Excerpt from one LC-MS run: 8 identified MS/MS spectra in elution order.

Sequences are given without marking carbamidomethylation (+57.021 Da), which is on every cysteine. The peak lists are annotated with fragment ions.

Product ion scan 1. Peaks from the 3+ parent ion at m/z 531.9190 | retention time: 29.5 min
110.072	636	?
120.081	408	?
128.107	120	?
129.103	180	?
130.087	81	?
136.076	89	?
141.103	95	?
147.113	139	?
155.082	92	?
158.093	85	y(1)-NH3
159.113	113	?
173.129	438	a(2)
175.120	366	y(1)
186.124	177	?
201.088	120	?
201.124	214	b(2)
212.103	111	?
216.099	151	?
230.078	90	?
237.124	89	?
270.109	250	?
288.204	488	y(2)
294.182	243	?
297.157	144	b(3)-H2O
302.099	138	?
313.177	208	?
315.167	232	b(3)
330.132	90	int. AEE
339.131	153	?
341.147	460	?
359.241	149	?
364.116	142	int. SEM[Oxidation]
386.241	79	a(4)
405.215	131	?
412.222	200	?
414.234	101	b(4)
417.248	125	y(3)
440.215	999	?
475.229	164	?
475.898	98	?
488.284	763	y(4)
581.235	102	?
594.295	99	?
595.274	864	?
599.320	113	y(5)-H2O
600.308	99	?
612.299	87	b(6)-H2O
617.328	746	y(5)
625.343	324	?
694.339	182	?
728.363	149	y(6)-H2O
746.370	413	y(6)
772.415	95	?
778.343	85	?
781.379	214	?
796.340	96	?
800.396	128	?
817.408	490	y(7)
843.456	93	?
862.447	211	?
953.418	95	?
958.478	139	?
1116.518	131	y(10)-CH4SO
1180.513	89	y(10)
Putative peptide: VTNVSEM[Oxidation]AEEAELR
Confidence in the match: very strong
Alternatives: none
Mods: oxidation on M7
Precursor mass error: -0.0 ppm
Intensity explained: 39%
Protein's organism: Gibberella zeae
Residues the ladder does not order: V1-T2, S5-M7

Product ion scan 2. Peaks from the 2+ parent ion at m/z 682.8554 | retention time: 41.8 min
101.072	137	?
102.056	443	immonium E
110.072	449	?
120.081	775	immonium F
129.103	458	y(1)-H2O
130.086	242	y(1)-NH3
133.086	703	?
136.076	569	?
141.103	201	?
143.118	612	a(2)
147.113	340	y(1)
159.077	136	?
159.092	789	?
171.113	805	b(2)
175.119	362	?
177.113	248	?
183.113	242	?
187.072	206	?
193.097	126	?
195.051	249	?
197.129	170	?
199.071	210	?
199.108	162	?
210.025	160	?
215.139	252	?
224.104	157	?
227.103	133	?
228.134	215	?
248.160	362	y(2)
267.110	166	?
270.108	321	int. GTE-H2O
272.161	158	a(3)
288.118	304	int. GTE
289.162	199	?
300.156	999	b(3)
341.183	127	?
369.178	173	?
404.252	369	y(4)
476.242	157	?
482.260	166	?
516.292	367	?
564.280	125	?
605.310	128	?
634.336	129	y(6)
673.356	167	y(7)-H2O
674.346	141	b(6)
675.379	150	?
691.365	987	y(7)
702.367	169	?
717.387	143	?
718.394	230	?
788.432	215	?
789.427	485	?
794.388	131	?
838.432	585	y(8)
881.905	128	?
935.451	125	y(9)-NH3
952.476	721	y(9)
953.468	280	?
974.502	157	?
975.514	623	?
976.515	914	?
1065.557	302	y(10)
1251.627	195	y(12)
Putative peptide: LGELNFGTEGVTK
Confidence in the match: very strong
Alternatives: none
Mods: none
Precursor mass error: -1.5 ppm
Intensity explained: 46%
Protein's organism: Gibberella zeae
Residues the ladder does not order: T8-E9, G10-V11

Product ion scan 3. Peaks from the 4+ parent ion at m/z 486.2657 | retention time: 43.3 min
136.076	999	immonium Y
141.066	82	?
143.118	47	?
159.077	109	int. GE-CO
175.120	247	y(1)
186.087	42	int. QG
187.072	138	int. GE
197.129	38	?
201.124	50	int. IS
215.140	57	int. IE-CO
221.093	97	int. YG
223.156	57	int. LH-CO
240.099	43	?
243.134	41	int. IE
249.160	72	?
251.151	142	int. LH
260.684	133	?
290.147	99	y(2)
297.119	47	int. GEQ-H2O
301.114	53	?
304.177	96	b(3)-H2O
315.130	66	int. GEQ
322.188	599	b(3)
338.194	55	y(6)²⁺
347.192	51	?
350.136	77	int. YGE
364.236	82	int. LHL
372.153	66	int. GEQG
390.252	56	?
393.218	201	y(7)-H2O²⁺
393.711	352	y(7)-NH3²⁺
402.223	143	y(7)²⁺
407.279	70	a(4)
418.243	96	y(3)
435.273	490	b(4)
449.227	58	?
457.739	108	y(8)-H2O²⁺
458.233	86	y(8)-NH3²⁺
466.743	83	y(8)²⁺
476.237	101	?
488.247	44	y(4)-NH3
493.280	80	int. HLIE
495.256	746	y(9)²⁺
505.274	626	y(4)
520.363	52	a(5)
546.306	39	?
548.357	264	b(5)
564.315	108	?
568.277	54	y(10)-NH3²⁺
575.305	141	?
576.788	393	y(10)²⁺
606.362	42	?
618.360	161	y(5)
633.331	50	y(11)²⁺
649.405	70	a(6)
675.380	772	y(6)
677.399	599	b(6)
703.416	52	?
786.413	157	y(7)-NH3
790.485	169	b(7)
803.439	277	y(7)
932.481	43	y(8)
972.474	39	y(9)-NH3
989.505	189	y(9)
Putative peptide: ALHLIELYGEQGISKDR
Confidence in the match: very strong
Alternatives: none
Mods: none
Precursor mass error: +0.9 ppm
Intensity explained: 90%
Protein's organism: Gibberella zeae
Residues the ladder does not order: A1-H3

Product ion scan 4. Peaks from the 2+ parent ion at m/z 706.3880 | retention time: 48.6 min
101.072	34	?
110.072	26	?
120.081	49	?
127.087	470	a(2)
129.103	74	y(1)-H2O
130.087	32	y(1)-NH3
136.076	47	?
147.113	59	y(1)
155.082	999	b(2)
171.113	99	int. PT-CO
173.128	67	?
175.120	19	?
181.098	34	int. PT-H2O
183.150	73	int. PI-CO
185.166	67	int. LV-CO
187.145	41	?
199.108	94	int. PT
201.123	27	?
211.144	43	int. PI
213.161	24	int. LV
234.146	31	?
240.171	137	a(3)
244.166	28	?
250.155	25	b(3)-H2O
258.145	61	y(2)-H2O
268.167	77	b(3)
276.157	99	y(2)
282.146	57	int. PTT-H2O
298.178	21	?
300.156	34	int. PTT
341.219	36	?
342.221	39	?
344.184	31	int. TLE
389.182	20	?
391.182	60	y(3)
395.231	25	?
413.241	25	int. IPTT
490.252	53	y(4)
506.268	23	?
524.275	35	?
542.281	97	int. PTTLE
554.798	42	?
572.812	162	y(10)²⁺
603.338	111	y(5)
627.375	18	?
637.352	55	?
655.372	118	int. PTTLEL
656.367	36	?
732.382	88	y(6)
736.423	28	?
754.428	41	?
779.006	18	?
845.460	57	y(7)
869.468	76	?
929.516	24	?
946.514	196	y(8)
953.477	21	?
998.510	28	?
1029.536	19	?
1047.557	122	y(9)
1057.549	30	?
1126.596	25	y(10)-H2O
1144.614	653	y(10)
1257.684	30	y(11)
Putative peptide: GPIPTTLELVDEK
Confidence in the match: very strong
Alternatives: none
Mods: none
Precursor mass error: +0.6 ppm
Intensity explained: 81%
Protein's organism: Gibberella zeae
Residues the ladder does not order: G1-P2

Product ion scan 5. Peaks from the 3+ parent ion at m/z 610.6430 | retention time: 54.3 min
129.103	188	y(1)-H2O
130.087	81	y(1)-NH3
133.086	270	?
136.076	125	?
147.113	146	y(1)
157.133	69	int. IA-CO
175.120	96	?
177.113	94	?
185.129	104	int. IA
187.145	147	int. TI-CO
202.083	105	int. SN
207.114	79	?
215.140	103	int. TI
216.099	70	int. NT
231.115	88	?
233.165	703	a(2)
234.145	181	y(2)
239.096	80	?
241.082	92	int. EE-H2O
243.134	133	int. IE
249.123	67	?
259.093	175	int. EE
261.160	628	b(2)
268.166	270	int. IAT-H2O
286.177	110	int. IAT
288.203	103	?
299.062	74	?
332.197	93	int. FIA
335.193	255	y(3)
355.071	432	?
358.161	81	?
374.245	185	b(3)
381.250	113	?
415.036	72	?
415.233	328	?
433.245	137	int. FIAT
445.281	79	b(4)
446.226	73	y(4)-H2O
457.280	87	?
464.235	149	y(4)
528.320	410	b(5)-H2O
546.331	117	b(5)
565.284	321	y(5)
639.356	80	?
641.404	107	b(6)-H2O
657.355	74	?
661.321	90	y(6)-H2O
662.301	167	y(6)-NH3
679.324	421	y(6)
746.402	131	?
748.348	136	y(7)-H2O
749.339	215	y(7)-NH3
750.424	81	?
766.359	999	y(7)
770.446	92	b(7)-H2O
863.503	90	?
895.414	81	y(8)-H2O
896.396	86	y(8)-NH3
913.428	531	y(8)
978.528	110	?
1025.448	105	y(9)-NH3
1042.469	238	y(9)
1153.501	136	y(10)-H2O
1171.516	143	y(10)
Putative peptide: IFIATIEEFSNTETSK
Confidence in the match: very strong
Alternatives: none
Mods: none
Precursor mass error: -1.2 ppm
Intensity explained: 76%
Protein's organism: Gibberella zeae
Residues the ladder does not order: I1-F2

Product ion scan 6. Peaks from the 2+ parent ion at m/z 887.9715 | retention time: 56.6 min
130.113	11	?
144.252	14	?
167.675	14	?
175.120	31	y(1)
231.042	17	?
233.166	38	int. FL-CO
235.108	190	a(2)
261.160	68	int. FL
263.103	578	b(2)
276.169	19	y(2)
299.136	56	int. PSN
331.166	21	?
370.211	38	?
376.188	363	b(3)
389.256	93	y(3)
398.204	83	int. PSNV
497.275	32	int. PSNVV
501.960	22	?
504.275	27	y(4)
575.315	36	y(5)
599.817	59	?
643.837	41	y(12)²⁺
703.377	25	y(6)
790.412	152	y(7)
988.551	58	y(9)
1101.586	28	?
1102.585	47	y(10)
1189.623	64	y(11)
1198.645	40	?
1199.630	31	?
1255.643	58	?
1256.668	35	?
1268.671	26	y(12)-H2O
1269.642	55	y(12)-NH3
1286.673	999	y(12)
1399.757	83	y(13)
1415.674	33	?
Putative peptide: DFLLPSNVVSQADLTR
Confidence in the match: very strong
Alternatives: none
Mods: none
Precursor mass error: +1.3 ppm
Intensity explained: 88%
Residues the ladder does not order: D1-F2

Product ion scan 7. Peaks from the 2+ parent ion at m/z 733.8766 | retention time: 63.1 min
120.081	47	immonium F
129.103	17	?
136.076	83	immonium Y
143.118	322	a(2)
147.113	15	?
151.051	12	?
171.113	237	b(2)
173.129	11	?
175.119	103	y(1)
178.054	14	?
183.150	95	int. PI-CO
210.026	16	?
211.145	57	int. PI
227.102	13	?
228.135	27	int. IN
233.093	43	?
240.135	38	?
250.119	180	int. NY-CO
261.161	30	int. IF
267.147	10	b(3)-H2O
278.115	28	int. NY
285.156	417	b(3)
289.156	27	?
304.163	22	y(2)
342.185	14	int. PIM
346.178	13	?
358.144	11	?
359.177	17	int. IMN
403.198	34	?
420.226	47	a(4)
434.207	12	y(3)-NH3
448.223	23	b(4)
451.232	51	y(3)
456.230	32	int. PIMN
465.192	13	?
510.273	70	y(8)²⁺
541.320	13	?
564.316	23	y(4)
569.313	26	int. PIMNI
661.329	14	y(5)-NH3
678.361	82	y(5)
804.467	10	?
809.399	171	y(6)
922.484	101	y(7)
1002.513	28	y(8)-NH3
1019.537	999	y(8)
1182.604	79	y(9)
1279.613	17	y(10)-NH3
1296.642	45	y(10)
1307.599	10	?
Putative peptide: GINYPIMNIFER
Confidence in the match: very strong
Alternatives: none
Mods: none
Precursor mass error: -0.1 ppm
Intensity explained: 92%
Residues the ladder does not order: G1-I2

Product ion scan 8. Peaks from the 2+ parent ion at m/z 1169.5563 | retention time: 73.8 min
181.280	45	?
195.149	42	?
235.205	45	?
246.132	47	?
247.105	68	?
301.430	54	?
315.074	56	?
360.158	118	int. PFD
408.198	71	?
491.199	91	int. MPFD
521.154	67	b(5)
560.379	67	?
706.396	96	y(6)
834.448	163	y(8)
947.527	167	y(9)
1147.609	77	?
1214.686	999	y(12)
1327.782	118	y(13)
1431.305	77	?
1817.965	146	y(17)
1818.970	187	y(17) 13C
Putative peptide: GGDCMPFDMIPAVLGAPISAYR
Confidence in the match: strong
Alternatives: none
Mods: only the fixed ones
Precursor mass error: +1.1 ppm
Intensity explained: 77%
Protein's organism: Gibberella zeae
Residues the ladder does not order: G1-M5, P6-M9, P11-V13, G15-A16, P17-R22

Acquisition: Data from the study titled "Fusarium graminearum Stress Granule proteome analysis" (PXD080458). organism=Fusarium graminearum. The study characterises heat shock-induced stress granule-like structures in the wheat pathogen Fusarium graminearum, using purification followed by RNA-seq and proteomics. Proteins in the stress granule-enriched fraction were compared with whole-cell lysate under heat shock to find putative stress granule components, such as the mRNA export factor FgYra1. Sample details: extract: stress granule-enriched fraction. Peptides were generated by digestion with trypsin. For these measurements the instrument was Q Exactive.